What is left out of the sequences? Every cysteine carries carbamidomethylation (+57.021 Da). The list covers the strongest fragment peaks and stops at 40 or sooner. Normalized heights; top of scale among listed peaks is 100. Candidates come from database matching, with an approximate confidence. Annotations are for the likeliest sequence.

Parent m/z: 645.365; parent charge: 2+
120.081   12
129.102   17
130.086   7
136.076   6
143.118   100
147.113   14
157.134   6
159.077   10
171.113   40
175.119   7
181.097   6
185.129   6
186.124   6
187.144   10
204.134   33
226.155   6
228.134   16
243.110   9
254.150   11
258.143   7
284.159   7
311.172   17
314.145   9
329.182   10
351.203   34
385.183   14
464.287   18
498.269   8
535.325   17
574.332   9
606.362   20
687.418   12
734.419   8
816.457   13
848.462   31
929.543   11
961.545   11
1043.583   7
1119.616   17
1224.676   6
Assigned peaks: 120.081 imm F | 129.102 y1-H2O | 130.086 y1-NH3 | 143.118 a2 | 147.113 y1 | 157.134 internal-AL-CO | 159.077 internal-GT | 171.113 b2 | 185.129 internal-AL | 186.124 y2-H2O | 204.134 y2 | 228.134 b3 | 243.110 internal-NQ | 258.143 internal-VGT | 311.172 b4-H2O | 314.145 internal-NQA | 329.182 b4 | 351.203 y3 | 385.183 internal-NQAA | 464.287 y4 | 535.325 y5 | 606.362 y6 | 734.419 y7 | 848.462 y8 | 961.545 y9 | 1119.616 y11
Call: AVGTINQAALFGK, 0.99
PTMs: none; Monoisotopic mass: 1288.7139 Da; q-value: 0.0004

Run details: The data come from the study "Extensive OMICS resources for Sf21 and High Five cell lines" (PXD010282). The study covers Spodoptera frugiperda and Trichoplusia ni. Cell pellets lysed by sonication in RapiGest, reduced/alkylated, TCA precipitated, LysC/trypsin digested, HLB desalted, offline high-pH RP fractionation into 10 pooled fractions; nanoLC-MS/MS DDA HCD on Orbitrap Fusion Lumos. Proteins were subjected to digestion with trypsin. Note that fragments of known charge are reported as if singly charged.